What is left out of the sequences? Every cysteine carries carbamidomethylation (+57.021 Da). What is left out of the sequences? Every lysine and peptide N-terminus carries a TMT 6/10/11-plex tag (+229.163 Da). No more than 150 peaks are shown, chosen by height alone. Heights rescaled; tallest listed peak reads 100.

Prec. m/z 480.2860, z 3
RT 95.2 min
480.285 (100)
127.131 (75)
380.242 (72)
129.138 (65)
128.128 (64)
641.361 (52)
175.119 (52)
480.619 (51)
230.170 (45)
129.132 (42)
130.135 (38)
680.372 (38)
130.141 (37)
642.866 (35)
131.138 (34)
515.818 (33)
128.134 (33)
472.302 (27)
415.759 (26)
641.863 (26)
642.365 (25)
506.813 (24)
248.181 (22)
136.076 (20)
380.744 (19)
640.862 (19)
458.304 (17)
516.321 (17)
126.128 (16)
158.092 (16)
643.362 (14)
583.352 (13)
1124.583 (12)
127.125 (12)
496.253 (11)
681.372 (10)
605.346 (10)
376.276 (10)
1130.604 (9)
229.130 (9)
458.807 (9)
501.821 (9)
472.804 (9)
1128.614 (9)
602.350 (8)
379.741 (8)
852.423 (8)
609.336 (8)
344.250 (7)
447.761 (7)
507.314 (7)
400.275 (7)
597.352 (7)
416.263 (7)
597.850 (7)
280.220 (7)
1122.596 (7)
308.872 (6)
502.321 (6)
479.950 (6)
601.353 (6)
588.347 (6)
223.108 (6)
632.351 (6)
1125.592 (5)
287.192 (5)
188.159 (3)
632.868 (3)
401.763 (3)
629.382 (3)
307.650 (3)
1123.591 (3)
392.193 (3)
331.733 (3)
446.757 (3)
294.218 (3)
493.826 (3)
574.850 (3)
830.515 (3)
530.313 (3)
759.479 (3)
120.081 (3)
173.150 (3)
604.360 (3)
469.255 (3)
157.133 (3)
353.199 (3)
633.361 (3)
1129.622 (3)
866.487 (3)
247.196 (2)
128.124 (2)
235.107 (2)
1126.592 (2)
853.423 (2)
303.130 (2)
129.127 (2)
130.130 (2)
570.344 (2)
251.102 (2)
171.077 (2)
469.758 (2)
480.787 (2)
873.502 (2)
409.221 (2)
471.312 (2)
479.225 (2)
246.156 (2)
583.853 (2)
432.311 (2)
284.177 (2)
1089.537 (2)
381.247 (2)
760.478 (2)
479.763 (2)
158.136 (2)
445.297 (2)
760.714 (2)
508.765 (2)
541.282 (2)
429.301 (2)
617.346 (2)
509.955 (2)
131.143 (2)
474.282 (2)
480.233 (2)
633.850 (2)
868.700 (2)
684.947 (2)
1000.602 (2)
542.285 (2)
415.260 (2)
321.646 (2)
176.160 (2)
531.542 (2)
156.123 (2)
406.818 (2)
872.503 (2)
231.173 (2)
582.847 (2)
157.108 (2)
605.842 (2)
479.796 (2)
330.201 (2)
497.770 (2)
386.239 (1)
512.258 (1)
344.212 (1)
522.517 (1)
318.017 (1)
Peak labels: y1 175.119 | y2 246.156 | y3 409.221 | y4 496.253 | y5 609.336 | y6 680.372 | y8 852.423 | b1++ 294.218 | b3 759.479 | b3++ 380.242 | b4 830.515 | b4++ 415.759 | b5++ 472.302 | b6++ 515.818 | b7++ 597.352 | b8++ 632.868 | y1-H2O 157.108 | y1-NH3 158.092 | y2-NH3 229.130 | y3-NH3 392.193 | b6-H2O++ 506.813 | b7-H2O++ 588.347 | prec-H2O+++ 474.282 | prec+++ 480.285 | int SY-CO 223.108 | int YA 235.107 | int SY 251.102 | Imm-Y 136.076 | intact tag 230.170 | tag reporter 126.128 | tag reporter 127.125 | tag reporter 127.131 | tag reporter 128.124 | tag reporter 128.128 | tag reporter 128.134 | tag reporter 129.127 | tag reporter 129.132 | tag reporter 129.138 | tag reporter 130.130 | tag reporter 130.135 | tag reporter 130.141 | tag reporter 131.138 | tag reporter 131.143 | intact tag M+1 231.173 | b3++ M+1 380.744 | b3++ M+2 381.247 | b4++ M+1 416.263 | b5++ M+1 472.804 | prec+++ M+1 480.619 | b6-H2O++ M+1 507.314 | b6++ M+1 516.321 | b7++ M+1 597.850 | y6 M+1 681.372 | b3 M+1 760.478 | y8 M+1 853.423
Putative peptide: KGDAISYAR
Conf.: 99%
Other contenders: none in contention
Molecular formula: C58[13C]8H109N15[15N]2O18; Calculated mass: 1437.8346 Da; Error: +1.1 ppm; Bonds covered: 7 of 8; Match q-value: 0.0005; Stretches of unproven order: G2-D3

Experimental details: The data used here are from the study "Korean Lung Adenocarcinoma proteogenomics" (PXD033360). Species sampled: Homo sapiens. The proteins had been digested by trypsin. Mass spectrometer Q Exactive, fragmentation HCD.